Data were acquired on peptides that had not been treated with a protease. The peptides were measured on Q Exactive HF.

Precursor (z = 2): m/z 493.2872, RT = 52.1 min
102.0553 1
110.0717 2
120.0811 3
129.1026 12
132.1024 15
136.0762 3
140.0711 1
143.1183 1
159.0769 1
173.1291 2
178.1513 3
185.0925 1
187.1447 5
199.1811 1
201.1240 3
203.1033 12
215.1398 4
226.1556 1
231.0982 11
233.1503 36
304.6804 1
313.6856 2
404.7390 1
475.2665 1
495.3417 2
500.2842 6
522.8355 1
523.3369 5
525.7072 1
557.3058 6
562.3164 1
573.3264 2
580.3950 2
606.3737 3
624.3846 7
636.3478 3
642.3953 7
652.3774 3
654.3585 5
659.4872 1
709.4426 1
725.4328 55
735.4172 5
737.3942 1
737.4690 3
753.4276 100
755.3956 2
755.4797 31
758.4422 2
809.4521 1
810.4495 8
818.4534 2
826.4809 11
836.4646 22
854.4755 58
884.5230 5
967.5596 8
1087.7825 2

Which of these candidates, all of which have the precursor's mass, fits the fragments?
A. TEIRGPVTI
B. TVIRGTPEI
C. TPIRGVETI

Answer: A
The b and y ion matches total 11 for A, 5 for B and 6 for C.

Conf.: 0.99
Annotation: 102.0553 = immonium E, 132.1024 = y1, 173.1291 = int. VT-CO, 201.1240 = int. VT, 203.1033 = a2, 215.1398 = y2-H2O, 231.0982 = b2, 233.1503 = y2, 500.2842 = b4, 557.3058 = b5, 624.3846 = y6-H2O, 636.3478 = b6-H2O, 642.3953 = y6, 654.3585 = b6, 725.4328 = a7, 735.4172 = b7-H2O, 737.4690 = y7-H2O, 753.4276 = b7, 755.4797 = y7, 826.4809 = a8, 836.4646 = b8-H2O, 854.4755 = b8, 884.5230 = y8